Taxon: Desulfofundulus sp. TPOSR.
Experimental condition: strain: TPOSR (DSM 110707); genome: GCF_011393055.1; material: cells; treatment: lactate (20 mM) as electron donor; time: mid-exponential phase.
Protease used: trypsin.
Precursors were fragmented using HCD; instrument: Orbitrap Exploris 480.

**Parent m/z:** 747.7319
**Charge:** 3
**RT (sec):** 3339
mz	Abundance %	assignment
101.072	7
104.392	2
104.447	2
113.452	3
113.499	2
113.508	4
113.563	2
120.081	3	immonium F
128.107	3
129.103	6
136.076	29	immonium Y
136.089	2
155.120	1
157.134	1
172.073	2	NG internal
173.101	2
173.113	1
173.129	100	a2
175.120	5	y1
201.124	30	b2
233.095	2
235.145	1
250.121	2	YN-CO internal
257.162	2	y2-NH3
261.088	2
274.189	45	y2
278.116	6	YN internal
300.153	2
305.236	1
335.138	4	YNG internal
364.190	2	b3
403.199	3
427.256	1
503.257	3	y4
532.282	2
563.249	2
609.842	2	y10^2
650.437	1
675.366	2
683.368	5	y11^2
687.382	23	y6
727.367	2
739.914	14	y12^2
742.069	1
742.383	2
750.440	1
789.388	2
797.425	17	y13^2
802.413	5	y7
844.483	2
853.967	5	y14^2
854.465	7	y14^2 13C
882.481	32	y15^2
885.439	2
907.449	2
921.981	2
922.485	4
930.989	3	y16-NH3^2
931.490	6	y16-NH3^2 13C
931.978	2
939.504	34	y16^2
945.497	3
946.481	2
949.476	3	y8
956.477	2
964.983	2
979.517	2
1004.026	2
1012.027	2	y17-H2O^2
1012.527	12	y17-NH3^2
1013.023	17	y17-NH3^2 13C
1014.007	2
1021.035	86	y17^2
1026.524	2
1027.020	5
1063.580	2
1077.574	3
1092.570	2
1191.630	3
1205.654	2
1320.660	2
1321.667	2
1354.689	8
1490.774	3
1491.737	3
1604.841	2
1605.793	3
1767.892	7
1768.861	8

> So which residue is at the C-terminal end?
R, arginine.

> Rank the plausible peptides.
{"TVYNGLDIFRIFDALNDVR": "confident"}

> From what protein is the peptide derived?
Oxaloacetate decarboxylase subunit alpha (GFC01_09040, A0A6N7IQR4, Desulfofundulus thermobenzoicus), residues 107 to 125 (other genes whose proteins hold it: 1).

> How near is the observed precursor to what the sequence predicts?
With a calculated m/z of 747.7269, the error comes to +6.6 ppm.

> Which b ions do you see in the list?
b2 and b3.